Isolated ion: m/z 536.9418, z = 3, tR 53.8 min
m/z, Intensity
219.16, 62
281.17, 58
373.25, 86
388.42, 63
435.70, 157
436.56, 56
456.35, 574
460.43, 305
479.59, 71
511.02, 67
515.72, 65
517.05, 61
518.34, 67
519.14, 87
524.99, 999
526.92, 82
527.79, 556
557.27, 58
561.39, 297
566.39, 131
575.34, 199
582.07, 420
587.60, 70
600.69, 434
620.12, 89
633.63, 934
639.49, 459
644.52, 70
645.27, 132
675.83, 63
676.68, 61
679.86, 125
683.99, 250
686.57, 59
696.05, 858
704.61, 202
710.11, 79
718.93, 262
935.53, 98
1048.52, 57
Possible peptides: {"TAFSHYLDITSTPR": "90%"}
Modifications: none
Formula: C72H109N19O23
Theoretical neutral mass: 1607.7944 Da
Matched intensity: 31%
Bond coverage: 6 of 13
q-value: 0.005
Stretches of unproven order: T1-A2, S4-D8, T12-R14
Matched peaks:
- 524.99: b9^2
- 460.43: y4
- 561.39: y5
- 718.93: y12^2
- 575.34: b10^2
- 645.27: y11^2
- 566.39: b10-18^2
- 935.53: b8
- 373.25: y3
- 710.11: y12-18^2
- 281.17: y5^2
- 1048.52: b9

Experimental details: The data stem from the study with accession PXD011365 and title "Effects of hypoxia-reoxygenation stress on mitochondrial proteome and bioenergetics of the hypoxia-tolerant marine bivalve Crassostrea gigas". Sample organism: Magallana gigas. Sample conditions: material: gill mitochondria. Digestion was done with trypsin. Fragmentation: CID. Expect fragment mass errors of up to 0.5 m/z.